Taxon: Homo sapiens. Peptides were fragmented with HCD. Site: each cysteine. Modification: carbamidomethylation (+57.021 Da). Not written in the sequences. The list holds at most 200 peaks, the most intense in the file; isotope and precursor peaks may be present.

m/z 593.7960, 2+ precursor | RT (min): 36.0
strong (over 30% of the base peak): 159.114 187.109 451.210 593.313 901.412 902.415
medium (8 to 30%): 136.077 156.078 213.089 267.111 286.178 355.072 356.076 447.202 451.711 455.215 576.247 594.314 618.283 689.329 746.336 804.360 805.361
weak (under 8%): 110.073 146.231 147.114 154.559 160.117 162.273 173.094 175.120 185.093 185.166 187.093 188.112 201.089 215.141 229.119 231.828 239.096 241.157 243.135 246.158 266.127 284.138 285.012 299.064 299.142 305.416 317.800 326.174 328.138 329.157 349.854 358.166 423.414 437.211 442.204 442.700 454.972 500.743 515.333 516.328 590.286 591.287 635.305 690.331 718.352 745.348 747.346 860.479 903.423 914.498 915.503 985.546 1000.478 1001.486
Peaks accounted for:
* 187.11 = b2
* 901.41 = y7
* 159.11 = a2
* 451.21 = y7++
* 902.42 = y7 isotope
* 451.71 = y7++ isotope
* 156.08 = y1
* 213.09 = internal-PD
* 447.20 = y3
* 689.33 = y5
* 746.34 = internal-PDLEYQ
* 804.36 = y6
* 455.22 = internal-PDLE
* 136.08 = imm. Y
* 805.36 = y6 isotope
* 267.11 = y2-NH3
* 286.18 = b3
* 618.28 = internal-PDLEY
* 576.25 = y4
* 1001.49 = y8 isotope
* 110.07 = imm. H
* 1000.48 = y8
* 326.17 = internal-PDL
* 243.14 = internal-LE
* 266.13 = y2-H2O
* 185.09 = internal-PD-CO
* 284.14 = y2
* 500.74 = y8++
* 690.33 = y5 isotope
* 903.42 = y7 2nd isotope
* 358.17 = internal-DLE
* 229.12 = internal-DL
* 747.35 = internal-PDLEYQ isotope
* 160.12 = a2 isotope
* 188.11 = b2 isotope
* 442.70 = y7-NH3++
* 442.20 = y7-H2O++
* 215.14 = internal-LE-CO
Best candidate: SVVPDLEYQH
Certainty: almost certain
Elemental formula: C53H79N13O18
Theoretical neutral mass: 1185.5666 Da
Precursor error: +9.1 ppm
Explained intensity: 76%
Cleavages seen: 8 of 9
Precursor neutral mass: 1185.577 Da
Residues the ladder does not order: S1-V2